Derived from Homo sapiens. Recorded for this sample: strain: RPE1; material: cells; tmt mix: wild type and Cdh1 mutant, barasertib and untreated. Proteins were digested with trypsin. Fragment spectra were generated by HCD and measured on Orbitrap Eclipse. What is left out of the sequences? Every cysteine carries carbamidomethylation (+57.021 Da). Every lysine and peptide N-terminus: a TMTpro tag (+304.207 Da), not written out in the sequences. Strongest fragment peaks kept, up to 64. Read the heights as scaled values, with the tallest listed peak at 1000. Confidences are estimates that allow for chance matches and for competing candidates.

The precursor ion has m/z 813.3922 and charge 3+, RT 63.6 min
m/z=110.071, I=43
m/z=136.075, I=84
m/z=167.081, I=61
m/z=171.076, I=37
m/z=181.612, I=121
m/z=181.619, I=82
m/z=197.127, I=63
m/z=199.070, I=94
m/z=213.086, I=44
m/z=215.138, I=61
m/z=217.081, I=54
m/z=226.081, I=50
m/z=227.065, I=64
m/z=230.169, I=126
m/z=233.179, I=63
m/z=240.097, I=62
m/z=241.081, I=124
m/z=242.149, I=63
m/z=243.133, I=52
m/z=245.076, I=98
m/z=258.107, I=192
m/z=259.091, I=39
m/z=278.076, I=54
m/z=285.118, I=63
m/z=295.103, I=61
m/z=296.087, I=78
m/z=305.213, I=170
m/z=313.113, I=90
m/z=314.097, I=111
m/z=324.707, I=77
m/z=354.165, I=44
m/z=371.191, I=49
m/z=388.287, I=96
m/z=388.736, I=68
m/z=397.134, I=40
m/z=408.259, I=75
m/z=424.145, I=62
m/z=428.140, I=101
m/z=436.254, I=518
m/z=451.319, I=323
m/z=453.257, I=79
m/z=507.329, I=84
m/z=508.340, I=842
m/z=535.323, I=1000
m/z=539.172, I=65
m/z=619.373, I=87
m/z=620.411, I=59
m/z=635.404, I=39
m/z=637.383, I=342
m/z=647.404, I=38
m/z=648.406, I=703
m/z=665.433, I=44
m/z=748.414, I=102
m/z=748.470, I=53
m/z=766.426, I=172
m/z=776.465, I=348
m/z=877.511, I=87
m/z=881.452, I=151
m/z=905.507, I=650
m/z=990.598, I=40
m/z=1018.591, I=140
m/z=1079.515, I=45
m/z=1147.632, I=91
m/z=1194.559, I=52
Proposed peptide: MVIQEIENS(ph)EDEEGK 0.99
Mods: phosphorylation on S9
Elemental formula: C87[13C]14H167N20[15N]4O40PS
Calculated monoisotopic mass: 2437.1581 Da
Precursor error: -1.4 ppm
Bonds covered: 12 of 14
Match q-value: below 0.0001
Protein match: Sperm-associated antigen 1 (SPAG1, Q07617)
Position in protein: 339-353
Species: Homo sapiens
Observed mass: 2437.155 Da
Order not fixed by the main ion series: N8-E10
Fragment assignments: 451.319 (y1); 508.340 (y2); 637.383 (y3); 766.426 (y4); 881.452 (y5); 436.254 (b1); 535.323 (b2); 648.406 (b3); 776.465 (b4); 905.507 (b5); 1018.591 (b6); 1147.632 (b7); 619.373 (y3-H2O); 748.414 (y4-H2O); 1079.515 (y7-H3PO4); 408.259 (a1); 507.329 (a2); 620.411 (a3); 748.470 (a4); 877.511 (a5); 990.598 (a6); 215.138 (EI-CO internal); 217.081 (ED-CO internal); 227.065 (ED-H2O internal); 240.097 (QE-H2O internal); 241.081 (EE-H2O internal); 242.149 (IQ internal); 243.133 (EI internal); 245.076 (ED internal); 258.107 (QE internal); 259.091 (EE internal); 371.191 (IQE internal); 305.213 (cleaved tag)